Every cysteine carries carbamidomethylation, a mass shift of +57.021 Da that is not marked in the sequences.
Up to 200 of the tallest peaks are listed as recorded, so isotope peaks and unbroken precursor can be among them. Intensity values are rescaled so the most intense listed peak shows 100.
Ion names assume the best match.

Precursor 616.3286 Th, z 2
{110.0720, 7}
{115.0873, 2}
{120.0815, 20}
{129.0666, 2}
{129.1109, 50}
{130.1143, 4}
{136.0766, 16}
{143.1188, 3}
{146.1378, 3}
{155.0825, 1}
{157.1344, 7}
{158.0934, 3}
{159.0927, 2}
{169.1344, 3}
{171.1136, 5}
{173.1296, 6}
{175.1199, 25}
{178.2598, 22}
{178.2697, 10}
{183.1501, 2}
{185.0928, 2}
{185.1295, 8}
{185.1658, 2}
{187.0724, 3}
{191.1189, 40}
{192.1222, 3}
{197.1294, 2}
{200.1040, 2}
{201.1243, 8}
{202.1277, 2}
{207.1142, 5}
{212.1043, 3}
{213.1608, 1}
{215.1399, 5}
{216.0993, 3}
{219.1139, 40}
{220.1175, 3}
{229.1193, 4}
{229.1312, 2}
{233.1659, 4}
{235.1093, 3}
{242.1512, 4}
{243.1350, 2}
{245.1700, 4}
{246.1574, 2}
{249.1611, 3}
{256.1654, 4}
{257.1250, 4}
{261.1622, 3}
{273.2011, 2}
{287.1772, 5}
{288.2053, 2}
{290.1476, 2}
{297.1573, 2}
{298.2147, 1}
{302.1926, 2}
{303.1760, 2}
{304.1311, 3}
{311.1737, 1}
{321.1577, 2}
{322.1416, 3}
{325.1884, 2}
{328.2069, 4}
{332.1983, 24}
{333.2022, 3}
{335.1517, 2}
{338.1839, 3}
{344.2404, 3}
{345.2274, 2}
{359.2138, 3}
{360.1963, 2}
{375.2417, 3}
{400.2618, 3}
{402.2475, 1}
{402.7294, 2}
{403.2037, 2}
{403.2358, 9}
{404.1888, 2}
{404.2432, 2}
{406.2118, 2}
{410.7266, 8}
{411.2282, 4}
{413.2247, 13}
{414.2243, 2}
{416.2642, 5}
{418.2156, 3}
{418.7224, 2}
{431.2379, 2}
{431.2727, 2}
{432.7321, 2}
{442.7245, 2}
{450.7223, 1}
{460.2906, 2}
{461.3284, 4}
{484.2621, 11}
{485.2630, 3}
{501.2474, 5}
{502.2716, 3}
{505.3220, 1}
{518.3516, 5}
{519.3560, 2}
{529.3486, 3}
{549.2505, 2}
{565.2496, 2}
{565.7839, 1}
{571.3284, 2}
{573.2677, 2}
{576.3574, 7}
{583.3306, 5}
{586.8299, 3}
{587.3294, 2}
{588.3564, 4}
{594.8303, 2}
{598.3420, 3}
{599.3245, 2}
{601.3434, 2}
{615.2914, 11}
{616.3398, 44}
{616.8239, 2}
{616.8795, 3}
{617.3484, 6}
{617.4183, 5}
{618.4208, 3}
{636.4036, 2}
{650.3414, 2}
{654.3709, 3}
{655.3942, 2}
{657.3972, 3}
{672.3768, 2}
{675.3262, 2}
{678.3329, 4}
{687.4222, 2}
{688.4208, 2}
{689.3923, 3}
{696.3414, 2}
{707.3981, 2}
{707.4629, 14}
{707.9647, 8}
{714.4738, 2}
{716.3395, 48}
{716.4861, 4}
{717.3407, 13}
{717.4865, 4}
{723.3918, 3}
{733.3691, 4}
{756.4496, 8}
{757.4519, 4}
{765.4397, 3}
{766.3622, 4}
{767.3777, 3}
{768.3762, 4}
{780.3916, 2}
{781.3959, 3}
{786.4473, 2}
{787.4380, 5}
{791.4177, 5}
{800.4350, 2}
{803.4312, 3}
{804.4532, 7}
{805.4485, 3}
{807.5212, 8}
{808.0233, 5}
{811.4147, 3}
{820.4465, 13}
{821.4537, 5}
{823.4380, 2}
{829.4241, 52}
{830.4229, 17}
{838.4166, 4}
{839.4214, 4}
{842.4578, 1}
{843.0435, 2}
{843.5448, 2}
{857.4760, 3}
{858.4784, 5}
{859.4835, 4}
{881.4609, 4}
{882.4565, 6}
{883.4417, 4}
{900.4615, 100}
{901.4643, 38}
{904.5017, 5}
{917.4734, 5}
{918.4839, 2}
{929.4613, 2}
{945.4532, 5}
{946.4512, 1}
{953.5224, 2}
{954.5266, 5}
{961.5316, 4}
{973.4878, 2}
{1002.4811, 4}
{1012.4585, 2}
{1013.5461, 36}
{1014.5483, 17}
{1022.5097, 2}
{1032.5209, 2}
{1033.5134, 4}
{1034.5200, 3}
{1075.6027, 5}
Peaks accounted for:
175.12 → y1
338.18 → y2
501.25 → y3
716.34 → y5
829.42 → y6
900.46 → y7
1013.55 → y8
219.11 → b2
332.20 → b3
403.24 → b4
158.09 → y1-NH3
321.16 → y2-NH3
811.41 → y6-H2O
406.21 → y6-H2O²⁺
882.46 → y7-H2O
883.44 → y7-NH3
191.12 → a2
375.24 → a4
157.13 → internal IA-CO
185.13 → internal IA
197.13 → internal LT-H2O
215.14 → internal LT
216.10 → internal TN
233.17 → internal FI-CO
261.16 → internal FI
298.21 → internal IAL
120.08 → imm. F
136.08 → imm. Y
192.12 → a2 iso1
220.12 → b2 iso1
333.20 → b3 iso1
404.24 → b4 iso1
717.34 → y5 iso1
830.42 → y6 iso1
901.46 → y7 iso1
1014.55 → y8 iso1
Interpretation: AFIALTNYYR, probability 0.99
Molecular formula: C59H86N14O15
Calculated monoisotopic mass: 1230.6397 Da
Error: +2.4 ppm
Backbone bonds with an ion: 7 of 9
Species: Rhizobium etli
Observed mass: 1230.643 Da

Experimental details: Organism(s): Rhizobium etli CFN 42. Conditions of this sample: strain: CFN42; material: bacteroids from root nodules; setting: symbiosis with Phaseolus vulgaris; time: 18 days post-inoculation. Digestion of the proteins employed trypsin. Note that the data were acquired on LTQ with HCD fragmentation.